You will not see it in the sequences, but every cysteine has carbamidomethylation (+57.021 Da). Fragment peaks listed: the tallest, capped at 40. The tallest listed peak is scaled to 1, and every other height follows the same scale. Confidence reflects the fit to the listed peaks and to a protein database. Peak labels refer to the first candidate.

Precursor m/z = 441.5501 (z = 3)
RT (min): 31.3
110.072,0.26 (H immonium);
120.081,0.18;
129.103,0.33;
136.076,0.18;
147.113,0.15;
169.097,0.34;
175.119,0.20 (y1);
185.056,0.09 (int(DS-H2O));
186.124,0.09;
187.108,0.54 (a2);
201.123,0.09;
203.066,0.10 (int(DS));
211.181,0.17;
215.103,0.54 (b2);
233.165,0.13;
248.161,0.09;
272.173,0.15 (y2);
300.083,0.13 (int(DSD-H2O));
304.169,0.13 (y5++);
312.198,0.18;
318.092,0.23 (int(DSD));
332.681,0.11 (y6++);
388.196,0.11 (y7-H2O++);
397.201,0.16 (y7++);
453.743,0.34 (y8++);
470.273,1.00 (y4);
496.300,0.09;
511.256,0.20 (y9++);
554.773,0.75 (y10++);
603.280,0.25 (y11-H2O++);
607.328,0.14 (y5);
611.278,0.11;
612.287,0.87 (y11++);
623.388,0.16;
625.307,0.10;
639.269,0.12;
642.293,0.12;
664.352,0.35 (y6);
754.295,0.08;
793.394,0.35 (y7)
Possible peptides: {"VDSDIEGHPTPR": 0.99}
Molecular formula: C55H87N17O21 | Monoisotopic mass: 1321.6262 Da | Matched intensity: 72% | Bonds covered: 10 of 11 | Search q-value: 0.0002 | Source protein: Small ribosomal subunit protein uS12 (WBGene00098434, A0A2A6CB07) | Taxon: Pristionchus pacificus | Residues the ladder does not order: P9-T10

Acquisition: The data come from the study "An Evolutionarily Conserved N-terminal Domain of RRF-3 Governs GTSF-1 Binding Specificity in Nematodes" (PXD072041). The study covers Caenorhabditis briggsae and Pristionchus pacificus. Experimental condition: material: whole animals (gravid adults); genotype: wild type; treatment: IgG control (rabbit IgG); time: adult; extract: immunoprecipitation. Protein cleavage by trypsin. The mass spectrometer used was Q Exactive Plus, with HCD as the fragmentation method.